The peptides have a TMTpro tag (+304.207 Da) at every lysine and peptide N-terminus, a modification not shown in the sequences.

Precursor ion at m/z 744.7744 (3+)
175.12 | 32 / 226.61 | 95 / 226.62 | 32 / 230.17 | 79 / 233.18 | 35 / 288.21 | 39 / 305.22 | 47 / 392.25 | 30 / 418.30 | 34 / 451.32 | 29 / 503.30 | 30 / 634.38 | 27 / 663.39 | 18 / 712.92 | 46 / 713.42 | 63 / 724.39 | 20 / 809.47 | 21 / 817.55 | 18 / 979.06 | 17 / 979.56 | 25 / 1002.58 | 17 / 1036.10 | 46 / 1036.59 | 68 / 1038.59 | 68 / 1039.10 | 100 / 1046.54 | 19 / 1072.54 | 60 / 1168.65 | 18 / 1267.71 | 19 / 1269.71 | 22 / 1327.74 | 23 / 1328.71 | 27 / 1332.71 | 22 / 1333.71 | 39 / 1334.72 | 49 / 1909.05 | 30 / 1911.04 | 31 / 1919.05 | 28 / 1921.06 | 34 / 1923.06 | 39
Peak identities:
| m/z | ion |
|---|---|
| 305.22 | cleaved tag |
| 392.25 | b1 |
| 634.38 | b3 |
| 809.47 | y4 |
Best hit: SIEKEEVKEQT
Conf.: 0.90
Formula: C79[13C]21H169N17[15N]6O32
Theoretical neutral mass: 2231.2831 Da
Error: +8.2 ppm
Bonds covered: 3 of 10
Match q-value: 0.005
Organism: Mus musculus
Residues whose order the peaks leave open: I2-E3, K4-V7, K8-T11

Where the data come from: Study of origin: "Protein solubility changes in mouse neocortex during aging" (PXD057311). Source species: Mus musculus. Neocortex tissue fractions run on short gels, in-gel trypsin digestion, TMT 18-plex labelling, pooling, basic pH reverse phase fractionation, nano C18 LC-MS/MS (90 min gradient) in data-dependent HCD mode on an Orbitrap. The peptides result from digestion with trypsin. Note that the data were acquired on Orbitrap Exploris 480 with HCD fragmentation.